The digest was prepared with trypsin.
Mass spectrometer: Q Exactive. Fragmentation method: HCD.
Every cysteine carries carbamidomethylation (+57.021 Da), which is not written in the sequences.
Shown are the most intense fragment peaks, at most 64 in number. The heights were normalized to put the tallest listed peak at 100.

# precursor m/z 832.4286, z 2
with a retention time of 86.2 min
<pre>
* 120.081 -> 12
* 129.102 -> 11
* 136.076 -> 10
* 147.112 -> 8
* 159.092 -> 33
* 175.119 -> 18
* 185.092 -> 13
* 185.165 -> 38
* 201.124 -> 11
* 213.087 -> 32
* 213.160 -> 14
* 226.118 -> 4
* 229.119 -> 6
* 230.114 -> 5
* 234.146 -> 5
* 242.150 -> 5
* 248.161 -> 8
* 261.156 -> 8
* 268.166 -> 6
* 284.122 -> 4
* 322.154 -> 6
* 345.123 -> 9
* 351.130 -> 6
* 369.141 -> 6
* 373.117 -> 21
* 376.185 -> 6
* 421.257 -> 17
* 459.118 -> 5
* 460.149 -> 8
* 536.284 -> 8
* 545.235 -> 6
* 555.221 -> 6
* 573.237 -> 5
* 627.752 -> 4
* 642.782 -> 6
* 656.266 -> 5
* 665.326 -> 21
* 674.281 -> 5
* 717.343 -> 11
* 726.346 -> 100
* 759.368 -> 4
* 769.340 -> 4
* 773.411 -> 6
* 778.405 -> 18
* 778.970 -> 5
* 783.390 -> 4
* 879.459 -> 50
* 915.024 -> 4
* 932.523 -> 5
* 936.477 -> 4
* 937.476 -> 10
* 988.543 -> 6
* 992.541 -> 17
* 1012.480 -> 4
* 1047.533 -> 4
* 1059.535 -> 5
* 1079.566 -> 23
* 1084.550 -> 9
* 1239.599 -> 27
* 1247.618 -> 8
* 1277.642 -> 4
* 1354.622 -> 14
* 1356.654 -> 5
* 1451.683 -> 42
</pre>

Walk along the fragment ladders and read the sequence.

For the precursor at m/z 832.4286 in charge state 2+, the neutral mass is 1662.843 Da.

In the y series, reading runs from the C-terminus and begins at water plus a proton (19.018):
y1 175.119: +156.101 = R
y3 421.257: +246.138 = a gap that could be F + V
y4 536.284: +115.027 = D
y5 665.326: +129.042 = E
y6 778.405: +113.079 = L/I
y7 879.459: +101.054 = T
y8 992.541: +113.082 = L/I
y9 1079.566: +87.025 = S
y10 1239.599: +160.033 = C(+57.02)
y11 1354.622: +115.023 = D
y12 1451.683: +97.061 = P
Last y ion to MH+: 212.17 = a gap that could be L/I + V

Combined: {212.17}PDCSLTLED{246.138}R. These steps give only the mass of each gap. Mass does not tell L from I, so L stands for either.

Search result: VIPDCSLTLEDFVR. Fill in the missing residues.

212.17: VI, 212.152 by calculation
246.138: FV, 246.137 by calculation
Total: 1662.829 Da calculated, 1662.843 Da from the precursor.

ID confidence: 99%
Fragment assignments:
y12++: 726.346
y7: 879.459
y12: 1451.683
a2: 185.165
int. PD: 213.087
y10: 1239.599
y9: 1079.566
int. PDC: 373.117
y5: 665.326
y1: 175.119
y6: 778.405
y8: 992.541
y3: 421.257
y11: 1354.622
b2: 213.160
int. PD-CO: 185.092
immonium F: 120.081
y12-H2O++: 717.343
int. SL: 201.124
y4: 536.284
int. PDCS: 460.149
int. PDCSL: 573.237
int. PDCSLT: 674.281